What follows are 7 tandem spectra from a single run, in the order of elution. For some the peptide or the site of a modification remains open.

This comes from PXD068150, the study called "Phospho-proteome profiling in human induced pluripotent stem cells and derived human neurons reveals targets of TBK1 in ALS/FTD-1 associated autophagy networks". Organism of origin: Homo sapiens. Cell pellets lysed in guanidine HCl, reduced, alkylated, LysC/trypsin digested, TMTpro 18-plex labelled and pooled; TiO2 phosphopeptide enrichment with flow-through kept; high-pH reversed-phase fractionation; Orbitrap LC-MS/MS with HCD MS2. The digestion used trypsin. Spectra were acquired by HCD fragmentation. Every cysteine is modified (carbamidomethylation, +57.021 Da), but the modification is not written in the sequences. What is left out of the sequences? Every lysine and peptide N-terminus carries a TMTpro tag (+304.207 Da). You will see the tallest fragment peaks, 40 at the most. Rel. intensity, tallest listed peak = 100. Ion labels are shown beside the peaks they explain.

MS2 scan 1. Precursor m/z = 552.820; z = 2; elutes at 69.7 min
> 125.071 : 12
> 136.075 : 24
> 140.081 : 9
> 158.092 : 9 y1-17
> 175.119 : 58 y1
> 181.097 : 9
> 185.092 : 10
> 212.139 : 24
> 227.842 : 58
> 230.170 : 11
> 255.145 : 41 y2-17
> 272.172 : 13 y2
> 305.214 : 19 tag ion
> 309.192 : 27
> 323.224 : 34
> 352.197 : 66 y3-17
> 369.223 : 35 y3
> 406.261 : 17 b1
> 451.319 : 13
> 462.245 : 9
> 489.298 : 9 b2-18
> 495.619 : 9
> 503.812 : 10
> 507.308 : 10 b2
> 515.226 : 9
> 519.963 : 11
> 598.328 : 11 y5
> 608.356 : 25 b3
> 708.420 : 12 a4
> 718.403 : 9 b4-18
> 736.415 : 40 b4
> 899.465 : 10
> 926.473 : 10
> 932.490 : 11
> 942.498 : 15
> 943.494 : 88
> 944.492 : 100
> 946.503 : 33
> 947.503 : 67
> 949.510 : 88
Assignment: TTTQPPR
Probability correct: 99%
PTMs: only the fixed ones
Molecular formula: C41[13C]7H82N12[15N]2O15
Precursor neutral mass: 1103.625 Da

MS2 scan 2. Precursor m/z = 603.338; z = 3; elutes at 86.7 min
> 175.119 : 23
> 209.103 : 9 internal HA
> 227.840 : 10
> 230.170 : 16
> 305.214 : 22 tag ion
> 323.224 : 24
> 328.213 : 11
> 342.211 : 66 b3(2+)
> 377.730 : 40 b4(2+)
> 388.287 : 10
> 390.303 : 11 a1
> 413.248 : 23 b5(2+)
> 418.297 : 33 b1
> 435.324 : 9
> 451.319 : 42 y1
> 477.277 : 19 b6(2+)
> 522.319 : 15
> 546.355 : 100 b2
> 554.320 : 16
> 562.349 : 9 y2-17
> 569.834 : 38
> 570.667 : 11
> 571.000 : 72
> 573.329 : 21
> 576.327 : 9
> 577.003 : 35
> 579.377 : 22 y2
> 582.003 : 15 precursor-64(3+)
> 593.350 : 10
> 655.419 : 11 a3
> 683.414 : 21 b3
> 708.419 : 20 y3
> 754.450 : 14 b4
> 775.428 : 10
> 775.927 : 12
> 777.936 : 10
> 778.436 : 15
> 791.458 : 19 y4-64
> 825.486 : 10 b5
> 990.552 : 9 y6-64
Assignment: LQHAAQM[+15.9949]EQK
Probability correct: 99%
PTMs: oxidation on M7
Molecular formula: C65[13C]14H132N18[15N]4O23S
Precursor neutral mass: 1806.992 Da

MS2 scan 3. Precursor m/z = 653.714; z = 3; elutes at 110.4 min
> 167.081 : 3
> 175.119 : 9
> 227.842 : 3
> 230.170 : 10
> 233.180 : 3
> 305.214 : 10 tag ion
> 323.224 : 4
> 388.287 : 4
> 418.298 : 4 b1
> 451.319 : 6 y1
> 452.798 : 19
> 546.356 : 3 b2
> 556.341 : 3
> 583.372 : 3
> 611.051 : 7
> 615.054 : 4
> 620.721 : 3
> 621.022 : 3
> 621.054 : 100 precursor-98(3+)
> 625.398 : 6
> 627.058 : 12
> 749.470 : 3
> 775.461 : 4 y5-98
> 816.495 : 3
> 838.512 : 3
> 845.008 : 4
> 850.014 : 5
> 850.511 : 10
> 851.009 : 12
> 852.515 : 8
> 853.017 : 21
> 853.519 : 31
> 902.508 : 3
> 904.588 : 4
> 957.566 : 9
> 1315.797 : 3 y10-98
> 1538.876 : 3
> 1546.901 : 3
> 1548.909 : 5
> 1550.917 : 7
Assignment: LQALRSLSGT[+79.9663]PK
Probability correct: 50%
Not ruled out: LQALRSLS[+79.9663]GTPK - 30%; LQALRS[+79.9663]LSGTPK - 10%
The site of the modification is ambiguous.
Precursor neutral mass: 1958.120 Da

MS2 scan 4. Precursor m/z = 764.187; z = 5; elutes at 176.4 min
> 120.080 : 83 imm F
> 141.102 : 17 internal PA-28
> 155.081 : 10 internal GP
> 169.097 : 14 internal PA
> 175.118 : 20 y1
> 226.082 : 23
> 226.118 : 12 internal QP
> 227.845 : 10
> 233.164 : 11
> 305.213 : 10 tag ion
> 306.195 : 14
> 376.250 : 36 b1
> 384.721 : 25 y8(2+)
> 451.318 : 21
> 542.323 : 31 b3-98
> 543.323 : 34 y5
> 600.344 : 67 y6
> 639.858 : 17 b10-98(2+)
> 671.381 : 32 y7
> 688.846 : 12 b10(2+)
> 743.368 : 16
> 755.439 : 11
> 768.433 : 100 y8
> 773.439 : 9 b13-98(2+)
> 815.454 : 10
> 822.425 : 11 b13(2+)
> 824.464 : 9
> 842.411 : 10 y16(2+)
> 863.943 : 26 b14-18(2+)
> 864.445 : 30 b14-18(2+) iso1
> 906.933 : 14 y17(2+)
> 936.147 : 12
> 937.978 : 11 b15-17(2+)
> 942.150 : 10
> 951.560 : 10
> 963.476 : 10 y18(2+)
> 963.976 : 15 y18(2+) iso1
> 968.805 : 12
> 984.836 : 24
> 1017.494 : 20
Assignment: APS[+79.9663]PLGPTRDPVATFLETCREPGSQPAGPASLR
Probability correct: 90%
PTMs: phosphorylation on S3
Molecular formula: C156[13C]7H264N45[15N]2O54PS
Precursor neutral mass: 3815.899 Da

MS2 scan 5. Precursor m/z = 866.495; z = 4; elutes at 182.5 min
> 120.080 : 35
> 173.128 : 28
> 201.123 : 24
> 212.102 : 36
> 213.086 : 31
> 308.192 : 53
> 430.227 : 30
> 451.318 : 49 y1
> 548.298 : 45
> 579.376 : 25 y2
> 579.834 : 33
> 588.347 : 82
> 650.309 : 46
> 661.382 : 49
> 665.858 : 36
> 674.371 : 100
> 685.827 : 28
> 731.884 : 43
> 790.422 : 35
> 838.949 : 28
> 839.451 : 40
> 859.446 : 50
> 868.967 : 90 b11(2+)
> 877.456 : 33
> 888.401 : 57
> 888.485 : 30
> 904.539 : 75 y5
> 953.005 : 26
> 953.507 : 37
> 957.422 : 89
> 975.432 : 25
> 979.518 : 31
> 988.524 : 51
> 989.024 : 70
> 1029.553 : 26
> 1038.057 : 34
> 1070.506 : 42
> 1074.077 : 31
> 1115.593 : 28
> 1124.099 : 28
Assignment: TGVKPDASDQEPEGLTLLVPDIQK
Probability correct: 60%
Precursor neutral mass: 3461.951 Da

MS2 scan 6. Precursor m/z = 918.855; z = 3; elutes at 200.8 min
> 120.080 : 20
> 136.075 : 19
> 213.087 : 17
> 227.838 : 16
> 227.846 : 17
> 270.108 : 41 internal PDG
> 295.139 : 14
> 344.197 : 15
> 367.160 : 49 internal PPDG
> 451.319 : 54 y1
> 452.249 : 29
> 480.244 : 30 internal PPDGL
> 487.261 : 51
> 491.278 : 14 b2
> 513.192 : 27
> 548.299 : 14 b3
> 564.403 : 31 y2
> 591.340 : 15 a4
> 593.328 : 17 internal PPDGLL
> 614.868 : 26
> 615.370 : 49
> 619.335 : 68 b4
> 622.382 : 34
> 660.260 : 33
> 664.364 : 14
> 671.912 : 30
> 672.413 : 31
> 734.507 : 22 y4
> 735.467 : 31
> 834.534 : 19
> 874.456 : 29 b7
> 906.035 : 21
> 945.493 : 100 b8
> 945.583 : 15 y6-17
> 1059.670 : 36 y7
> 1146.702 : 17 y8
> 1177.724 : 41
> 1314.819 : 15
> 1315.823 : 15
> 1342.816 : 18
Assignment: ADGAPSAAPPDGLLASPDLGLLK
Probability correct: 90%
PTMs: only the fixed ones
Molecular formula: C111[13C]14H206N26[15N]4O38
Precursor neutral mass: 2753.543 Da

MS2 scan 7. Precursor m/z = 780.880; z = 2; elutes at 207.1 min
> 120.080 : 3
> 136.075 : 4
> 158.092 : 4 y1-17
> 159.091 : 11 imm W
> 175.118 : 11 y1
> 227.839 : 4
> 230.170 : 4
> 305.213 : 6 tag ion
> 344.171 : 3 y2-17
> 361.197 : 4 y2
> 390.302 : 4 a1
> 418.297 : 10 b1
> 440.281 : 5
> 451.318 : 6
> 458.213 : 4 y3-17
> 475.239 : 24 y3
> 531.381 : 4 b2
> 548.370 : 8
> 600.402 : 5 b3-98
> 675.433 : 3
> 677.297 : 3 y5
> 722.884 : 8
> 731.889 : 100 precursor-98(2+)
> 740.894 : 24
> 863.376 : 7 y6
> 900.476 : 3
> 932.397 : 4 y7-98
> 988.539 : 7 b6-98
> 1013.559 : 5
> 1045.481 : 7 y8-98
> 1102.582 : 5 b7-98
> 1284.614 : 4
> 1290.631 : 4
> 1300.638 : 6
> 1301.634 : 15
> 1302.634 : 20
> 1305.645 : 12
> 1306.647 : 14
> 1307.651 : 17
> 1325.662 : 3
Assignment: LLS[+79.9663]WSDNWR
Probability correct: 99%
PTMs: phosphorylation on S3
Molecular formula: C62[13C]7H103N16[15N]2O21P
Precursor neutral mass: 1559.745 Da